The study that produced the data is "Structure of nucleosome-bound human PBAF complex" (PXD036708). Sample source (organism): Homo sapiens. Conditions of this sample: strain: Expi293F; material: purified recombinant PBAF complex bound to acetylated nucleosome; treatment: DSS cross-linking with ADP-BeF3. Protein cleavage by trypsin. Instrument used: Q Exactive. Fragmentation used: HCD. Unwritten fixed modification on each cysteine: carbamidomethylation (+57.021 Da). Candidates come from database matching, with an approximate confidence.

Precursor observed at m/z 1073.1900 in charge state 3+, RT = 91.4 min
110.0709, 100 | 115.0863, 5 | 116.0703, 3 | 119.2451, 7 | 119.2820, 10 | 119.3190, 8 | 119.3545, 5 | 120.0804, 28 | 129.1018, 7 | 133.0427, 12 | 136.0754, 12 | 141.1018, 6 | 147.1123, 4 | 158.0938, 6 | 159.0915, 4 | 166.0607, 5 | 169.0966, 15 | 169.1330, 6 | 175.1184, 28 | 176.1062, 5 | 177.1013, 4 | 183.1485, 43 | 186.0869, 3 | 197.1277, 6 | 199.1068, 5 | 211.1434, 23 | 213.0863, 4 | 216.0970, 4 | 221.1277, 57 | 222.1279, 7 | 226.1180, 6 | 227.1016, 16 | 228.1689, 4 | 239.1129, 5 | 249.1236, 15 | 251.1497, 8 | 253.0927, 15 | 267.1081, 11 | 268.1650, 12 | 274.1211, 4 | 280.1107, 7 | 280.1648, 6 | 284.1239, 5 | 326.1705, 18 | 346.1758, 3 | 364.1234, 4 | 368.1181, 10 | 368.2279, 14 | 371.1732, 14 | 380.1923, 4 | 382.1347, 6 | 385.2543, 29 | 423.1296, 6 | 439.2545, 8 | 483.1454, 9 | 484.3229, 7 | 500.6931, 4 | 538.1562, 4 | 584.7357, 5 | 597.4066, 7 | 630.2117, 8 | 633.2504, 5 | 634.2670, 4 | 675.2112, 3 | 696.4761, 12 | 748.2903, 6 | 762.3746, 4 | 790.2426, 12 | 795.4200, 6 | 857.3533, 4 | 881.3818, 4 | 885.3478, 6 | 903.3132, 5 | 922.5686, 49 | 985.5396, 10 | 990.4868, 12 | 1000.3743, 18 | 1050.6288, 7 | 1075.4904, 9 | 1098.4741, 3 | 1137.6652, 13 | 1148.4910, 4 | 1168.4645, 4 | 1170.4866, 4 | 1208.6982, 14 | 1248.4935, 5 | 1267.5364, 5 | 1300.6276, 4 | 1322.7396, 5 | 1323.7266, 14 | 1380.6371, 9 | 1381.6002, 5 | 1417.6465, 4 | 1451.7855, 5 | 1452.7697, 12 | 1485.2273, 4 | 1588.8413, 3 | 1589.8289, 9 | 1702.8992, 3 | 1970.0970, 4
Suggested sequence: TFPLCFDDHDPAVIHEN[+0.9840]ASQPEVLVPIR, 98%
Modified residues: deamidation on N17 | Monoisotopic mass: 3216.5550 Da | Precursor mass error: -2.1 ppm | Share of listed intensity explained: 75% | Bond coverage: 17 of 27 | Observed mass: 3216.548 Da | Stretches of unproven order: T1-F2, L4-D7, D8-D10, P11-V13, P21-E22, P26-I27
Annotation:
imm(H): 110.0709
imm(F): 120.0804
imm(C(cam)): 133.0427
int. PA-28: 141.1018
y1-17: 158.0938
int. PA: 169.0966
int. VP-28: 169.1330
y1: 175.1184
int. PL-28: 183.1485
int. VP: 197.1277
int. PE-28: 199.1068
int. PL: 211.1434
int. DP: 213.0863
int. SQ: 216.0970
a2: 221.1277
int. QP: 226.1180
int. PE: 227.1016
int. HE-28: 239.1129
b2: 249.1236
int. IH: 251.1497
int. DH: 253.0927
int. HE: 267.1081
int. PAV: 268.1650
int. LC: 274.1211
int. DPA: 284.1239
int. PEV: 326.1705
b3: 346.1758
int. HEN[+0.9840]-18: 364.1234
int. DDH: 368.1181
y3-17: 368.2279
int. PLC: 371.1732
int. IHE: 380.1923
int. HEN[+0.9840]: 382.1347
y3: 385.2543
int. CFD: 423.1296
int. PEVL: 439.2545
int. DDHD: 483.1454
y4: 484.3229
int. CFDD: 538.1562
y5: 597.4066
y6: 696.4761
y14^2+: 795.4200
b7: 881.3818
y8: 922.5686
y18^2+: 985.5396
y26^3+: 990.4868
y9: 1050.6288
y10: 1137.6652
b20^2+: 1148.4910
y11: 1208.6982
b10: 1248.4935
y12: 1323.7266
y13: 1452.7697
y26^2+: 1485.2273
y14: 1589.8289
y15: 1702.8992